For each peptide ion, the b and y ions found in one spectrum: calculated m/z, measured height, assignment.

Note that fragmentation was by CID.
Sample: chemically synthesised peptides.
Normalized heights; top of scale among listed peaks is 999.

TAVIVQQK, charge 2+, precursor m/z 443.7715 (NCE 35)
785.49 (15) "y7"
740.43 (159) "b7"
714.45 (927) "y6"
615.38 (999) "y5"
612.37 (90) "b6"
502.30 (637) "y4"
484.31 (200) "b5"
403.23 (264) "y3"
393.25 (15) "y7(2+)"
385.24 (435) "b4"
357.73 (421) "y6(2+)"
308.19 (11) "y5(2+)"
275.17 (101) "y2"
272.16 (572) "b3"
173.09 (473) "b2"
147.11 (115) "y1"

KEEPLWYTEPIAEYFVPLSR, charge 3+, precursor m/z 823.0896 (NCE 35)
1995.97 (1) "b16"
1896.91 (2) "b15"
1586.77 (17) "b13"
1521.79 (6) "y13"
1457.73 (29) "b12"
1420.75 (8) "y12"
1386.69 (45) "b11"
1291.70 (94) "y11"
1273.61 (3) "b10"
1194.65 (18) "y10"
1176.56 (188) "b9"
1170.08 (7) "y19(2+)"
1147.07 (14) "b19(2+)"
1105.56 (17) "y18(2+)"
1103.56 (19) "b18(2+)"
1081.57 (170) "y9"
1047.51 (56) "b8"
1041.04 (58) "y17(2+)"
1010.53 (213) "y8"
998.49 (999) "b16(2+)"
992.51 (22) "y16(2+)"
948.96 (575) "b15(2+)"
946.47 (123) "b7"
935.97 (78) "y15(2+)"
881.49 (375) "y7"
875.42 (561) "b14(2+)"
842.93 (179) "y14(2+)"
793.89 (453) "b13(2+)"
783.40 (321) "b6"
761.40 (62) "y13(2+)"
729.37 (239) "b12(2+)"
718.42 (619) "y6"
710.88 (46) "y12(2+)"
693.85 (127) "b11(2+)"
646.36 (409) "y11(2+)"
637.31 (41) "b10(2+)"
597.32 (54) "b5"
588.78 (33) "b9(2+)"
571.36 (524) "y5"
541.29 (24) "y9(2+)"
524.26 (11) "b8(2+)"
484.24 (6) "b4"
472.29 (966) "y4"
441.25 (32) "y7(2+)"
392.21 (3) "b6(2+)"
387.19 (24) "b3"
375.24 (15) "y3"
359.72 (1) "y6(2+)"
299.17 (1) "b5(2+)"
286.18 (3) "y5(2+)"
262.15 (6) "y2"
258.14 (1) "b2"
236.65 (5) "y4(2+)"

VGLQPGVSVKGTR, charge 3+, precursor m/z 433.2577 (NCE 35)
1022.60 (1) "b11"
965.58 (1) "b10"
900.53 (14) "y9"
837.48 (1) "b9"
803.47 (3) "y8"
746.45 (1) "y7"
738.41 (6) "b8"
651.38 (8) "b7"
647.38 (11) "y6"
599.85 (395) "y12(2+)"
571.34 (257) "y11(2+)"
562.33 (6) "b12(2+)"
560.35 (2) "y5"
552.31 (2) "b6"
514.80 (159) "y10(2+)"
495.29 (4) "b5"
483.29 (1) "b10(2+)"
461.28 (10) "y4"
450.77 (999) "y9(2+)"
402.24 (26) "y8(2+)"
398.24 (100) "b4"
373.73 (10) "y7(2+)"
333.19 (12) "y3"
324.20 (27) "y6(2+)"
280.68 (4) "y5(2+)"
276.17 (2) "y2"
270.18 (58) "b3"
231.15 (2) "y4(2+)"
175.12 (5) "y1"
167.10 (2) "y3(2+)"
157.10 (24) "b2"
138.59 (1) "y2(2+)"

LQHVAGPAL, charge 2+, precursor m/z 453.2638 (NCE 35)
792.44 (21) "y8"
774.43 (354) "b8"
703.39 (35) "b7"
664.38 (54) "y7"
606.34 (156) "b6"
549.31 (309) "b5"
527.32 (61) "y6"
478.28 (175) "b4"
428.25 (167) "y5"
396.72 (43) "y8(2+)"
387.72 (999) "b8(2+)"
379.21 (215) "b3"
357.21 (290) "y4"
352.20 (123) "b7(2+)"
303.67 (4) "b6(2+)"
300.19 (131) "y3"
275.16 (1) "b5(2+)"
242.15 (33) "b2"
239.64 (1) "b4(2+)"
203.14 (31) "y2"
132.10 (32) "y1"

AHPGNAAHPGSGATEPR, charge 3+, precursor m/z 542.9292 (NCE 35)
1321.62 (1) "y14"
1264.60 (1) "y13"
1150.56 (3) "y12"
1079.52 (13) "y11"
1008.49 (42) "y10"
910.43 (1) "b10"
871.43 (274) "y9"
853.41 (5) "b9"
778.37 (1) "y16(2+)"
774.37 (27) "y8"
756.35 (189) "b8"
726.83 (1) "b16(2+)"
717.35 (30) "y7"
678.31 (645) "b15(2+)"
661.32 (100) "y14(2+)"
632.81 (27) "y13(2+)"
630.32 (25) "y6"
619.29 (49) "b7"
613.79 (9) "b14(2+)"
575.78 (15) "y12(2+)"
573.30 (14) "y5"
563.26 (10) "b13(2+)"
548.26 (136) "b6"
527.74 (12) "b12(2+)"
504.75 (31) "y10(2+)"
502.26 (20) "y4"
477.22 (6) "b5"
455.72 (10) "b10(2+)"
436.22 (273) "y9(2+)"
427.21 (42) "b9(2+)"
401.21 (8) "y3"
378.68 (95) "b8(2+)"
363.18 (3) "b4"
359.18 (1) "y7(2+)"
310.15 (1) "b7(2+)"
306.16 (8) "b3"
287.15 (1) "y5(2+)"
274.63 (9) "b6(2+)"
272.17 (416) "y2"
239.11 (1) "b5(2+)"
209.10 (999) "b2"
201.11 (1) "y3(2+)"
182.09 (8) "b4(2+)"
175.12 (29) "y1"